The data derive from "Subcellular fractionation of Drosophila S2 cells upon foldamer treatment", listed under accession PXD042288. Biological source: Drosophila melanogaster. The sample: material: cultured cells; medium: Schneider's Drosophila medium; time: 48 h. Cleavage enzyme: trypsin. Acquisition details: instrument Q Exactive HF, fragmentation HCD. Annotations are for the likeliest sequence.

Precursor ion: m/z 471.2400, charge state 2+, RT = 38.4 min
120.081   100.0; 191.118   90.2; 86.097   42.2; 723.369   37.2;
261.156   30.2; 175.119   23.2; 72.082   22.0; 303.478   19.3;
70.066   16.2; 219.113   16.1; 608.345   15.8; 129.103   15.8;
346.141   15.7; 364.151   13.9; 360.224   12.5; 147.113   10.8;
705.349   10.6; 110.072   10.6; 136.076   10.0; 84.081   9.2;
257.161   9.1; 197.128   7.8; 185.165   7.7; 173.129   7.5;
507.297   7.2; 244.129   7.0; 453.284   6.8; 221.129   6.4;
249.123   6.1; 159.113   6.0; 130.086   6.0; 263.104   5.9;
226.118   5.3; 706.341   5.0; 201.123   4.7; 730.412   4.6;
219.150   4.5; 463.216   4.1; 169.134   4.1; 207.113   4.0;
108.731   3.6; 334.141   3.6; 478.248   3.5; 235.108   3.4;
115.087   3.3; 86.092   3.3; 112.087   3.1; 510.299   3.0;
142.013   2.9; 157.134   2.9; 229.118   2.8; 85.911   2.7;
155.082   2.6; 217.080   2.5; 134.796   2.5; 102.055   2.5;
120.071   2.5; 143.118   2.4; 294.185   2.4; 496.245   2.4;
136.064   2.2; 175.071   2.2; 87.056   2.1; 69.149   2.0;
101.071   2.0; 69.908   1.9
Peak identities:
147.113 → y1 +K
261.156 → y2 +N
360.224 → y3 +V
507.297 → y4 +F
608.345 → y5 +T
723.369 → y6 +D
219.113 → b2 +AF
334.141 → b3 +D
129.103 → y1-H2O
130.086 → y1-NH3
244.129 → y2-NH3
706.341 → y6-NH3
191.118 → a2
217.080 → internal-DT
221.129 → internal-TF-CO
235.108 → internal-FD-CO
249.123 → internal-TF
263.104 → internal-FD
346.141 → internal-FDT-H2O
364.151 → internal-FDT
463.216 → internal-DTFV
72.082 → immonium V
84.081 → immonium K-NH3
87.056 → immonium N
120.081 → immonium F
Candidate peptides:
1. AFDTFVNK (0.99)
Modifications: none
Share of listed intensity explained: 63%
Backbone bonds with an ion: 6 of 7
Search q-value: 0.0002
Precursor neutral mass: 940.465 Da
Residues whose order the peaks leave open: A1-F2